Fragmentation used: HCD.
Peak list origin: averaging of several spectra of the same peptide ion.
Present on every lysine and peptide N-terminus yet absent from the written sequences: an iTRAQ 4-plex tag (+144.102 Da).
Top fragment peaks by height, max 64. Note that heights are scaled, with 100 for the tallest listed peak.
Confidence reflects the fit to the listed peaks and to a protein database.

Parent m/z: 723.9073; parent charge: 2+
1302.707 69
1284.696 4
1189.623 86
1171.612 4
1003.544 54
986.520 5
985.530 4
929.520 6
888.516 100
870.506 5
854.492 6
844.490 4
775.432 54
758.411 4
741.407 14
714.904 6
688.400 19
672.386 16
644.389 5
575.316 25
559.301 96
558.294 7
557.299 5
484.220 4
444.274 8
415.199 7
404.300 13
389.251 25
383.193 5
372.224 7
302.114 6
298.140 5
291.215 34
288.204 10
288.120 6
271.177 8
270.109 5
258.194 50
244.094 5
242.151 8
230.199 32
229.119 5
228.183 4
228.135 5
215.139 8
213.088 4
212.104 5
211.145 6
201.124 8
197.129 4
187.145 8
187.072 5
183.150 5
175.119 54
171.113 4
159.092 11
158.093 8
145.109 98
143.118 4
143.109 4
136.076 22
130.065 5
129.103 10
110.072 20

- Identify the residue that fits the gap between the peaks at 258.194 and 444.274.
  That is a gap of 186.080, so it matches tryptophan (W) (residue mass 186.079).

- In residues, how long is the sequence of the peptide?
  Peptide length = 11 residues.

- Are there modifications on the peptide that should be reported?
  Nope.

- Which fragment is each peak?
  175.119 is y(1) +R | 288.204 is y(2) +I | 389.251 is y(3) +T | 575.316 is y(5) +GE | 688.400 is y(6) +L | 775.432 is y(7) +S | 888.516 is y(8) +L | 1003.544 is y(9) +D | 1189.623 is y(10) +W | 258.194 is b(1) +L | 444.274 is b(2) +W | 559.301 is b(3) +D | 672.386 is b(4) +L | 929.520 is b(7) +SLG | 158.093 is y(1)-17 | 271.177 is y(2)-17 | 372.224 is y(3)-17 | 557.299 is y(5)-18 | 558.294 is y(5)-17 | 758.411 is y(7)-17 | 870.506 is y(8)-18 | 985.530 is y(9)-18 | 986.520 is y(9)-17 | 1171.612 is y(10)-18 | 741.407 is b(5)-18 | 854.492 is b(6)-18 | 230.199 is a(1) | 644.389 is a(4) | 714.904 is prec-18^2 | 143.118 is internal LG-28 | 171.113 is internal LG | 187.072 is internal GE | 187.145 is internal TI-28 | 197.129 is internal TI-18 | 201.124 is internal LS | 215.139 is internal TI | 229.119 is internal DL | 270.109 is internal GET-18 | 288.120 is internal GET | 302.114 is internal WD | 415.199 is internal WDL | 159.092 is W immonium | 145.109 is cleaved tag

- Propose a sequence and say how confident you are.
  LWDLSLGETIR
Chance of being right: 99%
Close rivals: none found

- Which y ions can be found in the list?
  y1, y2, y3, y5, y6, y7, y8, y9 and y10.